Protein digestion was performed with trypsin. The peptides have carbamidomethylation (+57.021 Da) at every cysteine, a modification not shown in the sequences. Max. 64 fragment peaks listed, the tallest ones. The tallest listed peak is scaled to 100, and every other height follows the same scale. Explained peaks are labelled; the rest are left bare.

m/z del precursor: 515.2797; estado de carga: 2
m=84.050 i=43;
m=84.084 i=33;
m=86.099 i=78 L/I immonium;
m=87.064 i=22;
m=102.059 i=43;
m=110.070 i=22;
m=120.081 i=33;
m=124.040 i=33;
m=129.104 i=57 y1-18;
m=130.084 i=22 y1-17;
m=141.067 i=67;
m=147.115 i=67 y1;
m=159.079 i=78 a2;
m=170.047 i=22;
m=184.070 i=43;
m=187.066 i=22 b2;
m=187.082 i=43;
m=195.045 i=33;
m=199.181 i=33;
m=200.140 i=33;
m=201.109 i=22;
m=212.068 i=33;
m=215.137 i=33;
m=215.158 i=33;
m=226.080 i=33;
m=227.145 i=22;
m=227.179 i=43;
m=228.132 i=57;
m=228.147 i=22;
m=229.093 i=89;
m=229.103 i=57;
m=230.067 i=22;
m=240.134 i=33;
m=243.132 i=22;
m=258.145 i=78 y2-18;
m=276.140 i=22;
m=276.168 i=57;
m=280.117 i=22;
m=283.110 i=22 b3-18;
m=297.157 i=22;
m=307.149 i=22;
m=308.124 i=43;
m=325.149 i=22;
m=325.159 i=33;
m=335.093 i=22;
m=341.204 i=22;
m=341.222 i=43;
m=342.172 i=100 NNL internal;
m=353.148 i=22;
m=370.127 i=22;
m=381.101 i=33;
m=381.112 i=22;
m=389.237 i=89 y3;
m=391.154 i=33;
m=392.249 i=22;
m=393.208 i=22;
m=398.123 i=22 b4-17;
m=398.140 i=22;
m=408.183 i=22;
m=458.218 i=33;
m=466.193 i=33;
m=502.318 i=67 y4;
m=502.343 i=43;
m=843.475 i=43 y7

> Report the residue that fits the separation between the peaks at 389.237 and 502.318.
gap=113.081; residue=leucine or isoleucine (L/I); residue mass=113.084

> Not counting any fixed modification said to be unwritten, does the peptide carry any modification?
No, there is none to report.

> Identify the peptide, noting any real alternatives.
GENNLILEK (99%)

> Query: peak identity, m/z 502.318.
m/z 502.318 represents y4, namely the last 4 residues (ILEK), charge 1+.

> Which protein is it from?
Polyprenyl synthetase (B0X56_09000, A0ABD6QUJ9, Helicobacter pylori), residues 289 to 297; the same sequence is also encoded elsewhere (other genes: 27).

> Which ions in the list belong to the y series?
y1, y3, y4 and y7.